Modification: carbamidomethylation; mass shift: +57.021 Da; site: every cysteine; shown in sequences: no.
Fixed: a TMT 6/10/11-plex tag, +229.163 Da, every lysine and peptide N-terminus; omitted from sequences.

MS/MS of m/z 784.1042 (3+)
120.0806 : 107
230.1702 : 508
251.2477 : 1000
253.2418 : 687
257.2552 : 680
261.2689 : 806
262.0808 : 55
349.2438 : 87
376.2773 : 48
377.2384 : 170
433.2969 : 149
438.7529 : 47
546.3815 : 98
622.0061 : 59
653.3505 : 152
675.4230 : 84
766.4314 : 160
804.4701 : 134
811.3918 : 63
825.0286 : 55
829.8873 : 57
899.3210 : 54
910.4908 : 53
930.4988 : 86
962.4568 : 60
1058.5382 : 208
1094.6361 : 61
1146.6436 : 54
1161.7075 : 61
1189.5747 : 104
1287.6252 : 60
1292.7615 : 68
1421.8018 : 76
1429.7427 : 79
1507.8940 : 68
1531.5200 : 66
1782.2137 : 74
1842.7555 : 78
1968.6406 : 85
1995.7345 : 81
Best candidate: FFELYEMKEEIGK
Probability correct: 99%
Other contenders: -
Modified residues: only the fixed ones
Calculated mass: 2349.2899 Da
Share of listed intensity explained: 32%
Bond coverage: 11 of 12
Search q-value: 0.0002
Fragment matches: y1 = 376.2773, y2 = 433.2969, y3 = 546.3815, y4 = 675.4230, y5 = 804.4701, y7 = 1292.7615, y8 = 1421.8018, b1 = 377.2384, b3 = 653.3505, b4 = 766.4314, b6 = 1058.5382, b7 = 1189.5747, a1 = 349.2438, imm(F) = 120.0806, intact tag = 230.1702

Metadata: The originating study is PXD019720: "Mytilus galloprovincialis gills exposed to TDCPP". organism=Mytilus galloprovincialis. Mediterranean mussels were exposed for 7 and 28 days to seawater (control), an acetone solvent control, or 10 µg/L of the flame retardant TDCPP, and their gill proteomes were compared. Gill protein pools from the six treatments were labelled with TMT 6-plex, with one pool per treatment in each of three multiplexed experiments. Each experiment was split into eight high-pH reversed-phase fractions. Sample conditions: run type: fraction series; material: gills; mixed conditions: control, solvent control (acetone) and TDCPP 10 µg/L at 7 and 28 days; extract: high pH reversed-phase peptide fraction; fraction: fraction 6. The protease here was trypsin. These spectra were measured on LTQ Orbitrap Elite.